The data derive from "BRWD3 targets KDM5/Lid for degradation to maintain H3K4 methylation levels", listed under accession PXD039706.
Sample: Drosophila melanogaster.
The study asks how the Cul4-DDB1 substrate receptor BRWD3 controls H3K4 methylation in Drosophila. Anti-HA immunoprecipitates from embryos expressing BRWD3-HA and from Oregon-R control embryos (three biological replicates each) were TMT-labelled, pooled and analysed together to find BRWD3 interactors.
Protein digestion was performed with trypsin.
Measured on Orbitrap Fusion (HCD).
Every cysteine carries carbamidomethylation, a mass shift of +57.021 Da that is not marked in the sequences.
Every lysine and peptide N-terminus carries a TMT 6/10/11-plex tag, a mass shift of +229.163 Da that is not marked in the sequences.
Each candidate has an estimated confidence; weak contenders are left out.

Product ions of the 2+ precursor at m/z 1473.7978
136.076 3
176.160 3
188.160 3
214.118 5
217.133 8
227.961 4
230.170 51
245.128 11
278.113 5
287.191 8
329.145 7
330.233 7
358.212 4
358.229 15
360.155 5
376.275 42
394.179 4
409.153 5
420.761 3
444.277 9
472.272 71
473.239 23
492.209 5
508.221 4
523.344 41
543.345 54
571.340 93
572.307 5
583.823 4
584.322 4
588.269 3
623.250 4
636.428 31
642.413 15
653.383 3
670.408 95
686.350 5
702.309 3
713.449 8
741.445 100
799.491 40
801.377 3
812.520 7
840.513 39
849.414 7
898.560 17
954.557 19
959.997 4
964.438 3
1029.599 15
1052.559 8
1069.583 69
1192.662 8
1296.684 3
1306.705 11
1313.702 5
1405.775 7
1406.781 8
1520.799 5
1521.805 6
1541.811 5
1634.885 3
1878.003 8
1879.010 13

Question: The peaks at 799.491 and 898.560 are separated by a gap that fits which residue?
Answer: That is a gap of 99.069, so it matches valine (V) (residue mass 99.068).

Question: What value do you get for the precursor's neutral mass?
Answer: 2945.581 Da [(m/z − 1.00728) × 2].

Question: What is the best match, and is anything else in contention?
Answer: GANVVAVNDPFIDVNYMVYLFK (prob. 99%)

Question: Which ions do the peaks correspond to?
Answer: 741.445 = b6, 670.408 = b5, 571.340 = b4, 472.272 = b3, 1069.583 = b9, 543.345 = a4, 230.170 = cleaved tag, 376.275 = y1, 523.344 = y2, 799.491 = y4, 840.513 = b7, 636.428 = y3, 473.239 = internal DPFI, 954.557 = b8, 898.560 = y5, 358.229 = b2, 1029.599 = y6, 642.413 = a5, 1879.010 = y13 M+1, 245.128 = internal PF, 1306.705 = y8, 444.277 = a3, 713.449 = a6, 287.191 = b1, 217.133 = internal PF-CO, 1406.781 = y9 M+1, 1052.559 = b9-NH3, 1192.662 = y7, 1878.003 = y13, 330.233 = a2, 1405.775 = y9, 812.520 = a7, 329.145 = internal VND, 1521.805 = y10 M+1, 1313.702 = b11, 686.350 = internal PFIDVN, 1541.811 = b13, 1520.799 = y10, 214.118 = internal NV, 492.209 = internal DVNY, 278.113 = internal NY, 572.307 = internal PFIDV, 360.155 = internal DPF, 409.153 = internal NYM, 394.179 = internal YMV, 358.212 = internal PFI, 508.221 = internal VNYM, 653.383 = b5-NH3, 1296.684 = b11-NH3, 136.076 = imm. Y